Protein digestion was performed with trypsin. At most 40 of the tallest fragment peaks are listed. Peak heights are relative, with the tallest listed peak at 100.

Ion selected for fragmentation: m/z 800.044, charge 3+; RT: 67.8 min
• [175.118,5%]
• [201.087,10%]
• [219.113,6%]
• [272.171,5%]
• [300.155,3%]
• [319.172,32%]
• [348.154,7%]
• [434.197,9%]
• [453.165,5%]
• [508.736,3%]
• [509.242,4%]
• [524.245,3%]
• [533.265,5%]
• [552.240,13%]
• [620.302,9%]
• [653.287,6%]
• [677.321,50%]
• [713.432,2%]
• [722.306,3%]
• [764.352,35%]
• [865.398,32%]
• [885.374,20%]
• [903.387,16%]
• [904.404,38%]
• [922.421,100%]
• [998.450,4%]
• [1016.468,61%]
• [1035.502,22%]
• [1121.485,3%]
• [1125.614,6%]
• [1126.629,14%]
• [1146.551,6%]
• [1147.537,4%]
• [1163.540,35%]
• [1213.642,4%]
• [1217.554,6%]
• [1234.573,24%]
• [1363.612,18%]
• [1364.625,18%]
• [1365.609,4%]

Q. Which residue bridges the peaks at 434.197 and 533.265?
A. The step is 99.068; valine (V) has residue mass 99.068 and matches it.

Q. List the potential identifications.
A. ADEHVTSYLFAELGTSGSVDGSR [firm]

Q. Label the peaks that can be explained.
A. 175.118: y1, 201.087: int. AE, 219.113: int. FA, 300.155: int. ELG, 319.172: y3, 348.154: int. FAE, 434.197: y4, 453.165: b4, 508.736: b9²⁺, 524.245: a5, 533.265: y5, 552.240: b5, 620.302: y6, 653.287: b6, 677.321: y7, 722.306: b7-H2O, 764.352: y8, 865.398: y9, 885.374: b8-H2O, 903.387: b8, 904.404: y10-H2O, 922.421: y10, 998.450: b9-H2O, 1016.468: b9, 1035.502: y11, 1146.551: y12-H2O, 1163.540: b10, 1234.573: b11, 1363.612: b12, 1364.625: y14-H2O, 1365.609: y14-NH3

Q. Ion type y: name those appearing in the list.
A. y1, y3, y4, y5, y6, y7, y8, y9, y10 and y11.

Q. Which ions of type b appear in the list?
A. b4, b5, b6, b8, b9, b10, b11 and b12.